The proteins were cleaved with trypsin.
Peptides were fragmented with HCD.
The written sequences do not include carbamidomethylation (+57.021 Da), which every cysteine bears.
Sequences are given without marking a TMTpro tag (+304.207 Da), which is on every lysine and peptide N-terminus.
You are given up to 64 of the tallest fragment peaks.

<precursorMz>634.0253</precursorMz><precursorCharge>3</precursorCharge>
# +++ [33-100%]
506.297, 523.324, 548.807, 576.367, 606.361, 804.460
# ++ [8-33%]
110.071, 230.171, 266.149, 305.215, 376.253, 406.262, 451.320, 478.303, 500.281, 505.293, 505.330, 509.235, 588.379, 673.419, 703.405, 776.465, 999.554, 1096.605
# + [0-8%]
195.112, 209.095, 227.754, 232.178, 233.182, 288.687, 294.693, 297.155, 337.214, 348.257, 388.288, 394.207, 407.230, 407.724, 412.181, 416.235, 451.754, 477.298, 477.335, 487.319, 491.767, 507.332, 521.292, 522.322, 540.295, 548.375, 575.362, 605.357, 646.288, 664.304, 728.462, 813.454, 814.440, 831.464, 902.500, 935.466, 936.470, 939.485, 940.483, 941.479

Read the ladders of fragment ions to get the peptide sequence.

The 3+ precursor ion, m/z 634.0253, has neutral mass 1899.054 Da.

The y series goes from the C-terminus, and its starting value is water plus a proton (19.018):
y1 451.320: +432.302 = K(+304.21)
y2 588.379: +137.059 = H
y3 703.405: +115.026 = D
y4 831.464: +128.059 = Q
y5 902.500: +71.036 = A
y6 999.554: +97.054 = P
y7 1096.605: +97.051 = P
Last y -> MH+ (whole peptide): 803.46 = an unresolved gap

Series: b; read from: N-terminus; start: a proton (1.007):
b1 406.262: +405.255 = T with the terminal +304.21
b2 505.330: +99.068 = V
b3 576.367: +71.037 = A
b4 673.419: +97.052 = P
b5 804.460: +131.041 = M

TVAPMPPAQDHK is the matched peptide, and its calculated mass is 1899.053 Da.

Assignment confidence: 99%
What each peak is: 576.367 b(3), 804.460 b(5), 548.807 y(7)^2, 451.320 y(1), 588.379 y(2), 505.330 b(2), 305.215 whole tag, 999.554 y(6), 776.465 a(5), 406.262 b(1), 500.281 y(6)^2, 110.071 immonium H, 1096.605 y(7), 509.235 PPAQD internal, 673.419 b(4), 703.405 y(3), 266.149 PPA internal, 902.500 y(5), 294.693 y(2)^2, 394.207 PPAQ internal, 451.754 y(5)^2, 548.375 a(3), 412.181 PAQD internal, 195.112 PP internal, 831.464 y(4), 407.724 y(4)-17^2, 407.230 y(4)-18^2, 297.155 PAQ internal, 477.335 a(2), 487.319 b(2)-18, 814.440 y(4)-17, 813.454 y(4)-18, 416.235 y(4)^2, 491.767 y(6)-17^2, 540.295 y(7)-17^2